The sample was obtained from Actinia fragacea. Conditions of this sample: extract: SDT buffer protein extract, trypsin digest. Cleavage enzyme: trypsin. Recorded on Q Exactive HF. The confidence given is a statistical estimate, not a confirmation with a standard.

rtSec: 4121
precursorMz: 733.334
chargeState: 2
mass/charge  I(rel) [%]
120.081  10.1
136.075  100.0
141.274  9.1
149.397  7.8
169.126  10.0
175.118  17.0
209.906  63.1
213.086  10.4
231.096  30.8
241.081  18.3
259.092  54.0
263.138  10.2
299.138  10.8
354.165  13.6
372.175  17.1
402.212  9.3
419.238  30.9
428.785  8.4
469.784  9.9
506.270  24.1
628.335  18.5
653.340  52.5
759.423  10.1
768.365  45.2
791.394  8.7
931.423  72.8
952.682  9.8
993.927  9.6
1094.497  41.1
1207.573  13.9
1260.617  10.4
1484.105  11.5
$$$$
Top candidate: EELYYDFSPFR
Certainty: firm, 99%
Monoisotopic mass: 1464.6561 Da | Cleavages seen: 8 of 10 | Precursor neutral mass: 1464.653 Da
Interpreted peaks: {"175.118": "y1", "419.238": "y3", "506.270": "y4", "653.340": "y5", "768.365": "y6", "931.423": "y7", "1094.497": "y8", "1207.573": "y9", "259.092": "b2", "372.175": "b3", "402.212": "y3-NH3", "241.081": "b2-H2O", "354.165": "b3-H2O", "231.096": "a2", "120.081": "immonium F", "136.075": "immonium Y"}